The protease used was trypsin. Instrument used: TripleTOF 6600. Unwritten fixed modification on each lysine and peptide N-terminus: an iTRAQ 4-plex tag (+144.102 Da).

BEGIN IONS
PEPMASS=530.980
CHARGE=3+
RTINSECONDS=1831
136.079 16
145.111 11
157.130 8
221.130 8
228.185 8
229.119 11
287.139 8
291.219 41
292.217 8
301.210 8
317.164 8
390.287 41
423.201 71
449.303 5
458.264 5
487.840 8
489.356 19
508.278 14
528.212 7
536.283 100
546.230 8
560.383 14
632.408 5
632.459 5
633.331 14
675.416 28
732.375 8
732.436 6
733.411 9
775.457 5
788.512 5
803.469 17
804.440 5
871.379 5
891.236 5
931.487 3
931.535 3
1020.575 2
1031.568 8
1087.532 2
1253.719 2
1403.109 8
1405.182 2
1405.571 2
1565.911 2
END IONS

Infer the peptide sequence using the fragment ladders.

Taking the precursor at m/z 530.980 with its charge of 3+, we get a neutral mass of 1589.918 Da.

y ladder, read from the C-terminal end, beginning with water plus a proton (19.018):
y1 291.219: +272.201 = K(+144.10)
y2 390.287: +99.068 = V
y3 489.356: +99.069 = V
y4 560.383: +71.027 = A
y5 675.416: +115.033 = D
y6 788.512: +113.096 = L/I
Step from the last y ion to MH+: 802.41 = residues left unassigned

Stepping through the b ions from the N-terminus, beginning from a proton (1.007):
b2 423.201: +422.194 = possibly D + Y, or F + M, or M + M(+15.99), after taking off the terminal +144.10 (order not shown)
b3 536.283: +113.082 = L/I
b4 633.331: +97.048 = P

Joining the ladders at b 633.331 and y 788.512: 170.09 = possibly A + V, or G + L/I (order not shown)

The steps fix [422.194 Da]LP[170.09 Da]LDAVVK, where a mass stands for residues that they leave open. Mass does not tell L from I, so L stands for either.

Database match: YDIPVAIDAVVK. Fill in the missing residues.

(itraq4)-YD weighs 422.192, for the gap of 422.194.
VA weighs 170.106, for the gap of 170.09.
The whole peptide comes to 1589.927 Da, against 1589.918 measured.

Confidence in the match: 0.99
Assigned peaks: y1 at 291.22; y2 at 390.29; y3 at 489.36; y4 at 560.38; y5 at 675.42; y6 at 788.51; b2 at 423.20; b3 at 536.28; b4 at 633.33; b5 at 732.44; b6 at 803.47; b8 at 1031.57; a3 at 508.28; a6 at 775.46; int DI at 229.12; imm(Y) at 136.08; tag ion at 145.11; y1 M+1 at 292.22